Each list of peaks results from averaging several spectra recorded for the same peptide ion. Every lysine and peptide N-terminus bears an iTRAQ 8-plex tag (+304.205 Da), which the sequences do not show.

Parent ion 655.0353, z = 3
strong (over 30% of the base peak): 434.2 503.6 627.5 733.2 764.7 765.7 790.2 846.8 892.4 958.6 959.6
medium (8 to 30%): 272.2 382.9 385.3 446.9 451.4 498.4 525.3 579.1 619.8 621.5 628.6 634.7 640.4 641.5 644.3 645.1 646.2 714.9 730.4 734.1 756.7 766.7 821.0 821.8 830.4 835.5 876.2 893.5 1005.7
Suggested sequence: EPQALDIGAHEILPR (99%)
Elemental formula: C80[13C]7H143N24[15N]O26
Bonds covered: 10 of 14
Residues whose order the peaks leave open: P2-A4, L5-D6, P14-R15
Identified fragments:
* 272.2 = y2
* 385.3 = y3
* 498.4 = y4
* 627.5 = y5
* 764.7 = y6
* 382.9 = y6²⁺
* 835.5 = y7
* 892.4 = y8
* 446.9 = y8²⁺
* 1005.7 = y9
* 503.6 = y9²⁺
* 765.7 = y14²⁺
* 434.2 = b1
* 730.4 = b4
* 958.6 = b6
* 733.2 = b11²⁺
* 790.2 = b12²⁺
* 846.8 = b13²⁺
* 756.7 = y14-H2O²⁺
* 628.6 = y5 13C
* 893.5 = y8 13C
* 959.6 = b6 13C

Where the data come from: Organism(s): Arabidopsis thaliana. The fragments were produced by CID. Expect fragment mass errors of up to 0.5 m/z.